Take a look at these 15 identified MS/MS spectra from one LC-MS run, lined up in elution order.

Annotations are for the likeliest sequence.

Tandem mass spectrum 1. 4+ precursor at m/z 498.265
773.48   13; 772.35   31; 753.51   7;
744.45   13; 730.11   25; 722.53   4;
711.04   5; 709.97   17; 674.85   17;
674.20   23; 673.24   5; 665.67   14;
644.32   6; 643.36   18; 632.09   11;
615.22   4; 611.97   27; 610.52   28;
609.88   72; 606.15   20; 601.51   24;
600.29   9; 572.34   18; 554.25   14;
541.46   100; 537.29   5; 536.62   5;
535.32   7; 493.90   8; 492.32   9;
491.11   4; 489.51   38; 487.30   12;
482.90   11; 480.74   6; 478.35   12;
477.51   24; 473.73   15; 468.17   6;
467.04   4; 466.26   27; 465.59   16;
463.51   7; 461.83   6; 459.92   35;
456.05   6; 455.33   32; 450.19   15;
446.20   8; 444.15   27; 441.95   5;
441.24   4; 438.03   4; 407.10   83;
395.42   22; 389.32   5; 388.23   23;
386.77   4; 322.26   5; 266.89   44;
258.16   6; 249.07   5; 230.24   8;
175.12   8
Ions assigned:
y1 175.12
y2(2+) 266.89
b2 388.23
b2 13C 389.32
y4(2+) 395.42
y7(3+) 407.10
y8(3+) 450.19
b7(2+) 455.33
y5(2+) 459.92
y9(3+) 473.73
y6(2+) 541.46
b4-H2O 554.25
b4 572.34
b12(3+) 606.15
y7(2+) 609.88
b5 643.36
b5 13C 644.32
y8(2+) 674.20
y9(2+) 709.97
b11(2+) 730.11
y10(2+) 753.51
b6 772.35
b6 13C 773.48
Putative peptide: (+229.16)-GTPSAEHYEQEK(+229.16)R
Confidence: 99%
Protein match: Alanine transaminase (PAPYR_3344, A0ABQ8UMD4)
Protein's organism: Paratrimastix pyriformis

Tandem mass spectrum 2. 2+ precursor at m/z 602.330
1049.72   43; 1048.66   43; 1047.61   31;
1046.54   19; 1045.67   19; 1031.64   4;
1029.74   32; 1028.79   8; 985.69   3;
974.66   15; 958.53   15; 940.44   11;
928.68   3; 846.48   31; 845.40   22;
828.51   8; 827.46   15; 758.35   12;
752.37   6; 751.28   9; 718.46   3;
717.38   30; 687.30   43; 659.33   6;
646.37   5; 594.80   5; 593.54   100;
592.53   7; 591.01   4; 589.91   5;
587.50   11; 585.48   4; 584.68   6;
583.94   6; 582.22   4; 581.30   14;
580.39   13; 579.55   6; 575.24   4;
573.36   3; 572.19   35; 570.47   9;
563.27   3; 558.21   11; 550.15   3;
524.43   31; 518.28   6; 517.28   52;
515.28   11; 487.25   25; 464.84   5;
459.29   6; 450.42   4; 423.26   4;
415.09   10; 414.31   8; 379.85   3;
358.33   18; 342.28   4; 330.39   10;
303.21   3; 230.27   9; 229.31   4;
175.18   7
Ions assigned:
y1 175.18
y3-NH3 342.28
b1 358.33
a2 459.29
b2 487.25
y5 517.28
y5 13C 518.28
b3 558.21
prec-H2O(2+) 593.54
y6 646.37
a4 659.33
b4 687.30
y7 717.38
y7 13C 718.46
b5 758.35
b6-H2O 827.46
b6-H2O 13C 828.51
b6 845.40
y8 846.48
b7-H2O 940.44
b7 958.53
Putative peptide: (+229.16)-QEAEASLAR
Confidence: 99%
Protein match: Uncharacterized protein (PAPYR_629, A0ABQ8UZ27)
Protein's organism: Paratrimastix pyriformis

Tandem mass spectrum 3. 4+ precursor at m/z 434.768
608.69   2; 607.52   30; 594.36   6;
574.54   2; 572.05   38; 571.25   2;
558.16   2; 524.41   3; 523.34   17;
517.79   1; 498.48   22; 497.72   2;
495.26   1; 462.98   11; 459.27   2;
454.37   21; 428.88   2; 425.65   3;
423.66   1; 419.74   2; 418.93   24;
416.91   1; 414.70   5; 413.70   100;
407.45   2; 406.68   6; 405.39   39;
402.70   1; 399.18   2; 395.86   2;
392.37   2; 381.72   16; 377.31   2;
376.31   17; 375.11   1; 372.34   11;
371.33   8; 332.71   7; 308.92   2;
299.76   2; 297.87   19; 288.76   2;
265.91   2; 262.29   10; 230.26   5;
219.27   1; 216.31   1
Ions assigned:
y2(2+) 262.29
y3(2+) 297.87
y4(2+) 371.33
y1 376.31
y1 13C 377.31
b6(3+) 381.72
b7(3+) 405.39
y5(2+) 406.68
b3(2+) 413.70
b4(2+) 462.98
b5(2+) 498.48
y2 523.34
y2 13C 524.41
b6(2+) 572.05
y3 594.36
b7(2+) 607.52
Putative peptide: (+229.16)-K(+229.16)HTVAFAM(+15.99)K(+229.16)
Confidence: 99%
Protein match: Ribosomal protein L28 (PAPYR_7201, A0ABQ8UG46)
Protein's organism: Paratrimastix pyriformis

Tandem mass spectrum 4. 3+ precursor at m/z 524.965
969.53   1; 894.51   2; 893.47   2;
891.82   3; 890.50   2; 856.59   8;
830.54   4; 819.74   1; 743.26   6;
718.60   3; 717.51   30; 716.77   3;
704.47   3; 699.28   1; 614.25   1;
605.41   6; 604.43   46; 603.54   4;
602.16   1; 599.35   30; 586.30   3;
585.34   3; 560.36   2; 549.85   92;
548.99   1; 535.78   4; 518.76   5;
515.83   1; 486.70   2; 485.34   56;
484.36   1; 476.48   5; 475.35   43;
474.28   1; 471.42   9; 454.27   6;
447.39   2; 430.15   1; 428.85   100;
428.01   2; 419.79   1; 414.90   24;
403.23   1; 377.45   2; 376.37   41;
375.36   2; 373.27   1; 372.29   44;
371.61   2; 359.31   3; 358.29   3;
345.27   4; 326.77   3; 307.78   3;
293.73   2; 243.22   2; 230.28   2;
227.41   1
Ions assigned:
b3(2+) 307.78
y1-H2O 358.29
b4(2+) 372.29
y1 376.37
y1 13C 377.45
b5(2+) 428.85
b2 454.27
y6-H2O(2+) 471.42
y2 475.35
y2 13C 476.48
b6(2+) 485.34
b7(2+) 549.85
y7(2+) 560.36
b8(2+) 599.35
y3 604.43
y3 13C 605.41
y4 717.51
y4 13C 718.60
b4 743.26
y5 830.54
b5 856.59
b6 969.53
Putative peptide: (+229.16)-SHC(+57.02)EILEVK(+229.16)
Confidence: 99%
Protein match: 60S ribosomal protein L18a (PAPYR_6973, A0ABQ8UL49)
Protein's organism: Paratrimastix pyriformis

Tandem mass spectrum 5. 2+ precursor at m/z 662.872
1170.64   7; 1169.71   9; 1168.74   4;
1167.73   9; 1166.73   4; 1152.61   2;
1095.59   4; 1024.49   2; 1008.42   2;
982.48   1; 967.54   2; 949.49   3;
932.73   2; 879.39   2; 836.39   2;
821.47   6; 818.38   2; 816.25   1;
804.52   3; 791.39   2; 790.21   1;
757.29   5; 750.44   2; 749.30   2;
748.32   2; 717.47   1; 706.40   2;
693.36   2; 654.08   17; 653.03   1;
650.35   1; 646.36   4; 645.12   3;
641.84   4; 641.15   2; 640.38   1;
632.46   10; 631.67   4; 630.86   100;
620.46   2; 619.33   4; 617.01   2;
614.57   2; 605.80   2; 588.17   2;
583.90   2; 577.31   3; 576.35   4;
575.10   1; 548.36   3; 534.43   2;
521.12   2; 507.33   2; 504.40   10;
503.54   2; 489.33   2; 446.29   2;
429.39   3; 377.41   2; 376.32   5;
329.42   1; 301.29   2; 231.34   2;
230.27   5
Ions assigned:
a1 301.29
y1 376.32
y3 504.40
y4 619.33
y4 13C 620.46
prec-H2O(2+) 654.08
b5 821.47
b7 949.49
Putative peptide: (+229.16)-VM(+15.99)VMDAGK(+229.16)
Confidence: 85%
Competing matches: (+229.16)-VMVM(+15.99)DAGK(+229.16), probability 5%

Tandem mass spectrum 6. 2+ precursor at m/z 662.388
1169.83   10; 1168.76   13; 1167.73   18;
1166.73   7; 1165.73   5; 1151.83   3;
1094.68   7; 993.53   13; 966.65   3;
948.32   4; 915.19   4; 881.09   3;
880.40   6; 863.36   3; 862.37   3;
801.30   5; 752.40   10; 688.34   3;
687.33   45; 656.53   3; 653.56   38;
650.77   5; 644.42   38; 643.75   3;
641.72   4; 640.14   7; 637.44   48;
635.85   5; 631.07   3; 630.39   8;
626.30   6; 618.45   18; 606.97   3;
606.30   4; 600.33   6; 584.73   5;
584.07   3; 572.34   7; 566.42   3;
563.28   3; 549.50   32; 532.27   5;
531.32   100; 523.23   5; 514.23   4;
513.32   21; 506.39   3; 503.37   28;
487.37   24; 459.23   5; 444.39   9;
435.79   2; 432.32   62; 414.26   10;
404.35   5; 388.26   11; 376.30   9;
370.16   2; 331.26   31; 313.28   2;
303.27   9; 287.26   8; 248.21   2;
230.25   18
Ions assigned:
a1 303.27
b1 331.26
y1 376.30
b2 444.39
y2-NH3 506.39
y2 523.23
b3 572.34
y3 637.44
prec-H2O(2+) 653.56
b4 687.33
b4 13C 688.34
y4 752.40
y5 880.40
y6 993.53
Putative peptide: (+229.16)-TLQDNFK(+229.16)
Confidence: 99%
Protein match: Developmentally-regulated GTP-binding protein 2 (PAPYR_3672, A0ABQ8UM67)
Protein's organism: Paratrimastix pyriformis

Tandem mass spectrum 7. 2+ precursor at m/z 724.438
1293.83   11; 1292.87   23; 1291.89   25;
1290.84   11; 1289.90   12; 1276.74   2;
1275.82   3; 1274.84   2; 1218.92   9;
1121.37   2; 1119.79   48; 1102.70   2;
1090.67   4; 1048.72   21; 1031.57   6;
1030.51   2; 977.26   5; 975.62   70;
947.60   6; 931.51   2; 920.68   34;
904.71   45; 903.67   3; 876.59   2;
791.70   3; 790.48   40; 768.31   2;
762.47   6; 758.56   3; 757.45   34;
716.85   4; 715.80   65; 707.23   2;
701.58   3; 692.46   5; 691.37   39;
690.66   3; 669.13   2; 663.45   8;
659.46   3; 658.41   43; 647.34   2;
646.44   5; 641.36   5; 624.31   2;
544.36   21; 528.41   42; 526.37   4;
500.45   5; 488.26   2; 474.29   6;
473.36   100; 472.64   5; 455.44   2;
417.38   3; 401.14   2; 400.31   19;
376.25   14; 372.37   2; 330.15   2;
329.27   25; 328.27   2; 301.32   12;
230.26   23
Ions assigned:
a1 301.32
b1 329.27
a2 372.37
y1 376.25
b2 400.31
b2 13C 401.14
y2 473.36
y2 13C 474.29
a3 500.45
y3-H2O 526.37
b3 528.41
y3 544.36
y4-NH3 641.36
y4 658.41
y4 13C 659.46
a4 663.45
b4 691.37
b4 13C 692.46
prec-H2O(2+) 715.80
y5 757.45
y5 13C 758.56
a5 762.47
b5 790.48
a6 876.59
y6-NH3 903.67
b6 904.71
y6 920.68
a7 947.60
b7 975.62
y7-NH3 1031.57
y7 1048.72
y8-NH3 1102.70
y8 1119.79
Putative peptide: (+229.16)-VAQYVNAPK(+229.16)
Confidence: 99%
Protein match: Hercynylcysteine sulfoxide lyase (PAPYR_1008, A0ABQ8UU57)
Protein's organism: Paratrimastix pyriformis

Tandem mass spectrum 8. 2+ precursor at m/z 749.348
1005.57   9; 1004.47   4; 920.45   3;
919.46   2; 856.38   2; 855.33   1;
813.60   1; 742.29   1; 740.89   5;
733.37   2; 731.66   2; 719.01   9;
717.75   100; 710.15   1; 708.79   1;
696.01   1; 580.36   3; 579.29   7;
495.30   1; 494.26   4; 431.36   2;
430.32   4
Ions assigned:
y4 494.26
y4 13C 495.30
b3 579.29
b3 13C 580.36
y7 919.46
b6 1004.47
Putative peptide: (+229.16)-YADYFDTM(+15.99)AR
Confidence: 90%
Protein match: GPI anchored protein (PAPYR_1979, A0ABQ8UQH4)
Protein's organism: Paratrimastix pyriformis

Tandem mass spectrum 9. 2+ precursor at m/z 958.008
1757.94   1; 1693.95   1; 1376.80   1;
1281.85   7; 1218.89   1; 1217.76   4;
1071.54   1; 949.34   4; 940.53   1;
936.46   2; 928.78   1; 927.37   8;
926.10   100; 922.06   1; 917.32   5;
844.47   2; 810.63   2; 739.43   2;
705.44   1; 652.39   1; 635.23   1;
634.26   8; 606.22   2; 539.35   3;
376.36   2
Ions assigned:
y1 376.36
y2 539.35
b4 634.26
b4 13C 635.23
y3 652.39
y4 739.43
b6 844.47
y9 1281.85
Putative peptide: (+229.16)-SMGEPINM(+15.99)ASLYK(+229.16)
Confidence: 99%
Protein match: Membrane carrier 4 (PAPYR_9238, M4QWA2)
Protein's organism: Paratrimastix pyriformis

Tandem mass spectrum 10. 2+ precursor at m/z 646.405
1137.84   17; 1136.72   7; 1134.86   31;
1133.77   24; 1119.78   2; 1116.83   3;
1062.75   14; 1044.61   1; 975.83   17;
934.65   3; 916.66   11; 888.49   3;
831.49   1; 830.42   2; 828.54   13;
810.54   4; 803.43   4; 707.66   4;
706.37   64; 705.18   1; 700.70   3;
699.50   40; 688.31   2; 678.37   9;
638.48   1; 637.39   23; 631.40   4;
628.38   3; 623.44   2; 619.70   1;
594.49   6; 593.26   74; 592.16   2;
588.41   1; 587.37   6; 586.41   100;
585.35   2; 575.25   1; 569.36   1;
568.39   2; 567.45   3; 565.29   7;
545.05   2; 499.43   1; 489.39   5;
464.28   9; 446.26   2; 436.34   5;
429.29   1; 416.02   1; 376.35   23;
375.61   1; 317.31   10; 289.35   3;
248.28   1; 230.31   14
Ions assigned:
a1 289.35
b1 317.31
y1 376.35
a2 436.34
b2-H2O 446.26
b2 464.28
y2 489.39
a3 565.29
y3 586.41
y3 13C 587.37
b3 593.26
prec-H2O(2+) 637.39
a4 678.37
y4 699.50
b4 706.37
b5 803.43
y5-H2O 810.54
y5 828.54
a6 888.49
b6 916.66
Putative peptide: (+229.16)-SFELPLK(+229.16)
Confidence: 99%
Protein match: Phospholipase B-like (PAPYR_2975, A0ABQ8UNI6)
Protein's organism: Paratrimastix pyriformis

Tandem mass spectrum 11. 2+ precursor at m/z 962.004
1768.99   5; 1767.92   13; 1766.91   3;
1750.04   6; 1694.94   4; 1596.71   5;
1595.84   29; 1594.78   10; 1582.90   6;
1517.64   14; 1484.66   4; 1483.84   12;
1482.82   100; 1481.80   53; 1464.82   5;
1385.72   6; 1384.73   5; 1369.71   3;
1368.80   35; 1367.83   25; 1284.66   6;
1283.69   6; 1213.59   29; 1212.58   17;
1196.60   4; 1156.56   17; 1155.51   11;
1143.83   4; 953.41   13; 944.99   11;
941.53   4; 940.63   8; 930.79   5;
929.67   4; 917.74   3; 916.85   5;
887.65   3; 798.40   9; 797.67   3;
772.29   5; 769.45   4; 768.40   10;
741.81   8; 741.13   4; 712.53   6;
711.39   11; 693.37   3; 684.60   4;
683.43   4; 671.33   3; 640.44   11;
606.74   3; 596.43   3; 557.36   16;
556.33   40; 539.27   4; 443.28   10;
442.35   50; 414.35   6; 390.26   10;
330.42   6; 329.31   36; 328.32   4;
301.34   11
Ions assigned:
a1 301.34
b1 329.31
a2 414.35
b2 442.35
b2 13C 443.28
y4 556.33
y4 13C 557.36
y11(2+) 606.74
b4 640.44
y5 671.33
a5 683.43
b5 711.39
b5 13C 712.53
y14(2+) 741.81
b6 768.40
b6 13C 769.45
y10 1155.51
y11 1212.58
y12 1283.69
b12 1367.83
y13 1384.73
y14-NH3 1464.82
y14 1481.80
y15 1594.78
Putative peptide: (+229.16)-VLPTAGPGGC(+57.02)LDYFAR
Confidence: 99%
Protein match: Eukaryotic translation initiation factor 4G (PAPYR_1561, A0ABQ8URW8)
Protein's organism: Paratrimastix pyriformis

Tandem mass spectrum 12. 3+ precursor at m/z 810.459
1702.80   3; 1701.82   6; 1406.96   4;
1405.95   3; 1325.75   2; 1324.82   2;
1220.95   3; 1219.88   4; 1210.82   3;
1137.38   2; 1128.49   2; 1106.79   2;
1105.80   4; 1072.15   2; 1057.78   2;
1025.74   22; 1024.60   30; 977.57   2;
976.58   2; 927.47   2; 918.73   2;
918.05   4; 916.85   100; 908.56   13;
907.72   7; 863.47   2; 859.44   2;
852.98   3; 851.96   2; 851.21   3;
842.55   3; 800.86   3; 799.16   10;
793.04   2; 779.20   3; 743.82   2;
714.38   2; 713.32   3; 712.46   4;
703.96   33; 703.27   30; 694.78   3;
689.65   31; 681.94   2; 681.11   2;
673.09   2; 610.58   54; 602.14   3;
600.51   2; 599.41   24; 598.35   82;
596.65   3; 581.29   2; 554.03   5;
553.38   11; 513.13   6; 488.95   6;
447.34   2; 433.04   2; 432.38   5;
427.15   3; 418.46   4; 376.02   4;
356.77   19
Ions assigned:
b2(2+) 376.02
b3(2+) 432.38
b4(2+) 488.95
y9(2+) 513.13
b5(2+) 553.38
y5 598.35
y5 13C 599.41
b6(2+) 610.58
b7(2+) 703.27
b11-H2O(2+) 907.72
b11(2+) 916.85
y8 927.47
y9 1024.60
y9 13C 1025.74
b5 1105.80
b5 13C 1106.79
y10 1210.82
b6 1219.88
b6 13C 1220.95
y11 1324.82
y11 13C 1325.75
b7 1405.95
b7 13C 1406.96
Putative peptide: (+229.16)-K(+229.16)YILENWPDVDPNVLR
Confidence: 99%
Protein match: Histone H1/5 (PAPYR_8707, A0ABQ8UA44)
Protein's organism: Paratrimastix pyriformis

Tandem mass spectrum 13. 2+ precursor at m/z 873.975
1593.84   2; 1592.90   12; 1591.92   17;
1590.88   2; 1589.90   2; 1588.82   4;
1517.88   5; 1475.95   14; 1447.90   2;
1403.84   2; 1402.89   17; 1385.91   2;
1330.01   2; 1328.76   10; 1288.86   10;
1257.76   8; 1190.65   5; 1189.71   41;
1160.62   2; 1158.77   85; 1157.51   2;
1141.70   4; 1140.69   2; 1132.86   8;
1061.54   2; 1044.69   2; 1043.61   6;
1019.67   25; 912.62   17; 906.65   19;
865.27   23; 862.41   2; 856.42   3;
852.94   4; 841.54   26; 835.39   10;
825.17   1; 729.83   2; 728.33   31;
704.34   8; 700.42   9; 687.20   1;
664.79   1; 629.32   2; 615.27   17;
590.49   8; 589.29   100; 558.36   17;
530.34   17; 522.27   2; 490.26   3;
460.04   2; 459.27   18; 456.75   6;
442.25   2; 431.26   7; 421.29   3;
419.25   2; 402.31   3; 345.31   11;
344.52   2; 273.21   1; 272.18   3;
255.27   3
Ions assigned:
y2-NH3 255.27
y2 272.18
b1 345.31
y3-NH3 402.31
y3 419.25
a2 431.26
b2 459.27
y4 490.26
a3 530.34
b3 558.36
y5 589.29
y5 13C 590.49
b4 615.27
a5 700.42
y6 704.34
b5 728.33
y7 835.39
b6 841.54
prec-H2O(2+) 865.27
y8 906.65
b7 912.62
y9 1019.67
b8 1043.61
b8 13C 1044.69
y10 1132.86
b9-H2O 1140.69
b9-NH3 1141.70
b9 1158.77
y11 1189.71
y11 13C 1190.65
b10 1257.76
y12 1288.86
b11 1328.76
y13 1402.89
y13 13C 1403.84
b12 1475.95
Putative peptide: (+229.16)-DNVGILAMDVAFPR
Confidence: 99%
Protein match: Narbonolide/10-deoxymethynolide synthase PikA1 (PAPYR_8948, A0ABQ8U9J5)
Protein's organism: Paratrimastix pyriformis

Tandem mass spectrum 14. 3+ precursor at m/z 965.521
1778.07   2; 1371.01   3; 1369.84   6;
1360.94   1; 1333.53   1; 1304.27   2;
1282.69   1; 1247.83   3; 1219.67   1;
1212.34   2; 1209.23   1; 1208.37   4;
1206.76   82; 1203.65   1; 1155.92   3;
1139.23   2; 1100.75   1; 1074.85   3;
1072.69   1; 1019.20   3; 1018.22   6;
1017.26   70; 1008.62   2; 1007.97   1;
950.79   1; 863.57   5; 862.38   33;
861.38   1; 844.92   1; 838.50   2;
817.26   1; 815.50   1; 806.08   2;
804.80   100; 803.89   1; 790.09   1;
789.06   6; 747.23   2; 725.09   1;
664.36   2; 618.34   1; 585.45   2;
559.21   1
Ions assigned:
y5 585.45
b6 862.38
b6 13C 863.57
y18(2+) 1017.26
y19(2+) 1074.85
b19(2+) 1155.92
Putative peptide: (+229.16)-TASEEDVRPVFSQFGSITEIAIIR
Confidence: 99%
Protein match: RNA-binding protein BRN1 (PAPYR_11762, A0ABQ8U4S7)
Protein's organism: Paratrimastix pyriformis

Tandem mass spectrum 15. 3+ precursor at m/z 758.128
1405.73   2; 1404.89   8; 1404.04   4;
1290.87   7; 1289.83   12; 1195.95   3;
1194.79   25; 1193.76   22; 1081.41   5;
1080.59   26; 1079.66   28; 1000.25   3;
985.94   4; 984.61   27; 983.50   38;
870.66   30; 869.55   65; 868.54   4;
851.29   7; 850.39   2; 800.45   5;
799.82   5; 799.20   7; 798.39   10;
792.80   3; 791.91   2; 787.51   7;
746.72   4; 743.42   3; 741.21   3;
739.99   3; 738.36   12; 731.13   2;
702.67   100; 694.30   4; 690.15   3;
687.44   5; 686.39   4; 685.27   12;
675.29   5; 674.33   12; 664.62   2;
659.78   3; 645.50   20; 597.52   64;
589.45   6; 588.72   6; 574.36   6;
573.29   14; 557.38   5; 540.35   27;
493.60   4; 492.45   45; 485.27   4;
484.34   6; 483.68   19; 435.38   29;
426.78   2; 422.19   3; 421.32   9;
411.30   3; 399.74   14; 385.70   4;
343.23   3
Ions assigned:
b5(2+) 399.74
b6(2+) 435.38
y9(2+) 492.45
b3 557.38
y5 573.29
y5 13C 574.36
y11(2+) 597.52
b10(2+) 645.50
y6 674.33
y6 13C 675.29
b4 or b11-H2O(2+) 685.27
y13(2+) 702.67
y14(2+) 738.36
b12(2+) 743.42
y7 787.51
b5 798.39
y8-H2O 868.54
b6 869.55
b6 13C 870.66
y9 983.50
y9 13C 984.61
b17(2+) 1000.25
b8 1079.66
y11 1193.76
b10 1289.83
b10 13C 1290.87
Putative peptide: (+229.16)-VVEQIAPLPLPVLTPAMVR
Confidence: 99%
Protein match: Transport protein particle (TRAPP) component (PAPYR_4871, A0ABQ8UJB8)
Protein's organism: Paratrimastix pyriformis

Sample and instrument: Material from Paratrimastix pyriformis was analysed. Experimental condition: material: cells; tmt channels: differential centrifugation subcellular fractions (LOPIT). The digestion used trypsin. Spectra from Orbitrap Fusion, fragmentation method CID. The fragment scans are low resolution (about ±0.5 m/z).